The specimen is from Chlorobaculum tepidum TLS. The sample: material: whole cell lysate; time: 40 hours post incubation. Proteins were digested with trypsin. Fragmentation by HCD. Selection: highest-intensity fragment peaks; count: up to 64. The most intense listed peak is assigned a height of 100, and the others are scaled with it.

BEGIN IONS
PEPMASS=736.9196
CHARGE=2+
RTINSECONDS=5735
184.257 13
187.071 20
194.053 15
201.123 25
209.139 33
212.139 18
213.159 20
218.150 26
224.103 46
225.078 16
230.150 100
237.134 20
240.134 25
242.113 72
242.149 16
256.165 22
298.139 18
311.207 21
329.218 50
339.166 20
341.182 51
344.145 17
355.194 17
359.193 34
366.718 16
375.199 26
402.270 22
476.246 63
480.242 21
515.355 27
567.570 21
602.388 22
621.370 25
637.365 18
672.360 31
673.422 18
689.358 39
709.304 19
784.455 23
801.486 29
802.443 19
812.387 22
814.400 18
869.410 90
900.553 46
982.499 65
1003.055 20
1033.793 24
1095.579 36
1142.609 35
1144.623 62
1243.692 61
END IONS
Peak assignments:
- 218.15: y2 +AK
- 402.27: y4 +AL
- 515.36: y5 +L
- 602.39: y6 +S
- 673.42: y7 +A
- 801.49: y8 +Q
- 900.55: y9 +V
- 1144.62: y11 +DE
- 1243.69: y12 +V
- 230.15: b2 +TK
- 329.22: b3 +V
- 672.36: b6 +DEV
- 1142.61: b11
- 201.12: y2-NH3
- 784.46: y8-NH3
- 212.14: b2-H2O
- 311.21: b3-H2O
- 256.17: ALA internal
- 344.15: VDE internal
Likeliest peptide: TKVDEVQASLALAK (near certain, 99%)
Modifications: none
Explained intensity: 40%
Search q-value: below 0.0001
From protein: Uncharacterized protein (CT1812, Q8KBH5)
Taxon: Chlorobaculum tepidum
Order taken from the database: T1-K2, D4-E5, A13-K14